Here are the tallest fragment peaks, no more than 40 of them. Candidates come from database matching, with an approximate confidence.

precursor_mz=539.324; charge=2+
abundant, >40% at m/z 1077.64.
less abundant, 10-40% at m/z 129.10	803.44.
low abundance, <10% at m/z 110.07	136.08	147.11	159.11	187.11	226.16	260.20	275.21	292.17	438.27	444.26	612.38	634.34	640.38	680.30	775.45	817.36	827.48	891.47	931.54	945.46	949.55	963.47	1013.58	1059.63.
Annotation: 147.11 (y1 +K); 275.21 (y2 +K); 438.27 (y3 +Y); 444.26 (b4); 640.38 (b6 +PV); 803.44 (b7 +Y); 931.54 (b8 +K); 129.10 (y1-H2O); 612.38 (a6); 775.45 (a7); 1077.64 (precursor); 136.08 (immonium Y)
Candidate peptides:
- RSSIPVYKK (0.99)
PTMs: none | Matched intensity: 79% | Backbone bonds with an ion: 4 of 8 | Protein: Protein sel-1 homolog 3 (SEL1L3, Q68CR1) | Residues: 122-130 | Order not shown by the fragments: R1-I4, P5-V6

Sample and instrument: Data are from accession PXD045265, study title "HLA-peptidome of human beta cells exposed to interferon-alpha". The sample was taken from Homo sapiens. Immunopeptidomics of the human ECN90 beta-cell line, resting or exposed to interferon-alpha, to see how the cytokine changes the HLA class I peptide repertoire. Only interferon-alpha-treated runs are present in this subset, with biological replicates split into odd and even HPLC fractions. Sample details: strain: ECN90 beta-cell line; material: pancreatic beta cells; treatment: interferon-alpha; fraction: even HPLC fractions pool. Enzyme field: none; sample not digested. Instrument used: Q Exactive HF.